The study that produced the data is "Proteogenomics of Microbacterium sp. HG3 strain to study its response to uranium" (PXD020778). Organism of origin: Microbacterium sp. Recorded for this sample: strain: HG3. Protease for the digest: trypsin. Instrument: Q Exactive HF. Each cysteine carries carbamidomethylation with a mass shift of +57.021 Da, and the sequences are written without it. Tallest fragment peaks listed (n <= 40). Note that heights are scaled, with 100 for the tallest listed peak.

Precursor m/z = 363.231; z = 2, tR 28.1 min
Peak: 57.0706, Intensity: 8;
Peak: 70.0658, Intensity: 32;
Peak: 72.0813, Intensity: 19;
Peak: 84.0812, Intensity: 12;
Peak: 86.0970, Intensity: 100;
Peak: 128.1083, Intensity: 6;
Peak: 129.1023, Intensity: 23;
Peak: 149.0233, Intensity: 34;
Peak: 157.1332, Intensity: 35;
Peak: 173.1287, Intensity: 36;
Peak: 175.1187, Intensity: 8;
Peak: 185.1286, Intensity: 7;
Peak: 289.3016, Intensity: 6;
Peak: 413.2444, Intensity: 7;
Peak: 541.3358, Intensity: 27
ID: LAPPSLK (prob. 0.60) / none of these (prob. 0.40)
Precursor neutral mass: 724.447 Da
Assigned peaks: 86.10 (imm L/I) | 157.13 (a2) | 70.07 (imm P) | 541.34 (y5) | 129.10 (y1-H2O) | 84.08 (imm K-NH3) | 185.13 (b2)